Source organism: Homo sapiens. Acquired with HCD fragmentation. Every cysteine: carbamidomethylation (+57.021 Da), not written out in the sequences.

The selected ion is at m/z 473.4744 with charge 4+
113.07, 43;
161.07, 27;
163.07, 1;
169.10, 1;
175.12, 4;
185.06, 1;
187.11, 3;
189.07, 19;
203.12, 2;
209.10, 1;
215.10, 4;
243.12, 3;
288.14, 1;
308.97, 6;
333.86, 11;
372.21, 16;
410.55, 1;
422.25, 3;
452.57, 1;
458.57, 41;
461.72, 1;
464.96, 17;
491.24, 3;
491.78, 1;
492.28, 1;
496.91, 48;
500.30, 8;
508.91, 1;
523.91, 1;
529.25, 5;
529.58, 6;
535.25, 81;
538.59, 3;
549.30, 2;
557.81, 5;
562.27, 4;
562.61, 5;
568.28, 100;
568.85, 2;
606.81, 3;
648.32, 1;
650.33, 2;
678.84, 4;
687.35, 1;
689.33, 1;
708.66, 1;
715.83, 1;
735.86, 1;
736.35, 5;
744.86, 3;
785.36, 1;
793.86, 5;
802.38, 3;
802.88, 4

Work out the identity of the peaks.
y1 +R at 175.12; y8++ at 422.25; y9++ +R at 500.30; y9+++ at 333.86; y10++ +D at 557.81; y10+++ at 372.21; y11+++ +D at 410.55; y13++ +GS at 687.35; y13+++ at 458.57; y14++ +D at 744.86; y14+++ at 496.91; y15++ +D at 802.38; y15+++ at 535.25; y16+++ +V at 568.28; b2 +GM at 189.07; b3 +V at 288.14; y9-NH3++ at 491.78; y10-NH3++ at 549.30; y11-NH3++ at 606.81; y12-NH3++ at 650.33; y13-NH3++ at 678.84; y14-H2O++ at 735.86; y14-NH3++ at 736.35; y15-NH3++ at 793.86; a2 at 161.07; internal PA at 169.10; internal SV at 187.11; internal VD at 215.10; y15++ iso1 at 802.88

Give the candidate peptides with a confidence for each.
GMVDDGSDDRPAGTRSVR - 99%

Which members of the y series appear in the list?
y1, y8, y9, y10, y11, y13, y14, y15 and y16.

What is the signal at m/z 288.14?
m/z 288.14 is due to b3, that is, the first 3 residues (GMV), charge 1+.